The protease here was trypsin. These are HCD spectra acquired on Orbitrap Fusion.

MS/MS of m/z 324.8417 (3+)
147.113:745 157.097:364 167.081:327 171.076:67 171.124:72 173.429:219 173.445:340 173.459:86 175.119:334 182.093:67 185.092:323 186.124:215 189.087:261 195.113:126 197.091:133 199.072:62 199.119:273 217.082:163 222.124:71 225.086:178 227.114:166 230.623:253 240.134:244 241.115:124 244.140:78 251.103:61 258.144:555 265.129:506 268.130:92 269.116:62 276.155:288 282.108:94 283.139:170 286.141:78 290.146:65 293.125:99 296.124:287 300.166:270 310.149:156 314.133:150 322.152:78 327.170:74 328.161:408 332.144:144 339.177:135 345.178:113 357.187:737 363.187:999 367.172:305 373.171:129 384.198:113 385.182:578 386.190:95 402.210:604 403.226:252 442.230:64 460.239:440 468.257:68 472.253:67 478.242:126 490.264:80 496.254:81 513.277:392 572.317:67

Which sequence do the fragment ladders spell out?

The uncharged mass of the precursor at m/z 324.8417 (3+) is 971.503 Da.

We read the y series from the C-terminus, starting from water plus a proton (19.018):
y1 147.113: +128.095 = K
y2 276.155: +129.042 = E
y3 363.187: +87.032 = S
y4 460.239: +97.052 = P
Whole peptide (MH+) minus the last y ion: 512.27 = a gap of unknown composition

b ladder, starting at 1.007 for a proton, read from the N-terminus:
b ion 199.119: +198.112 = possibly P + T
b ion 328.161: +129.042 = E
b ion 385.182: +57.021 = G
b ion 513.277: +128.095 = K

Combined: {198.112}EGKPSEK. These steps give only the mass of each gap.

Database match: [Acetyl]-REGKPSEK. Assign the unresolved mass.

Gap 198.112 -> [Acetyl]-R (198.112)
The peptide's calculated mass is 971.504 Da.

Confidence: 0.90
Identified fragments: [(363.19, "y3"), (147.11, "y1"), (357.19, "a3"), (385.18, "b3"), (258.14, "y2-H2O"), (460.24, "y4"), (328.16, "b2"), (513.28, "b4"), (157.10, "PS-CO internal"), (167.08, "PS-H2O internal"), (185.09, "PS internal"), (367.17, "b3-H2O"), (276.16, "y2"), (296.12, "PSE-H2O internal"), (199.12, "b1"), (300.17, "a2"), (189.09, "SE-CO internal"), (230.62, "y4++"), (186.12, "GK internal"), (217.08, "SE internal"), (310.15, "b2-H2O"), (314.13, "PSE internal"), (345.18, "y3-H2O"), (496.25, "b4-NH3"), (171.12, "a1"), (442.23, "y4-H2O"), (199.07, "SE-H2O internal")]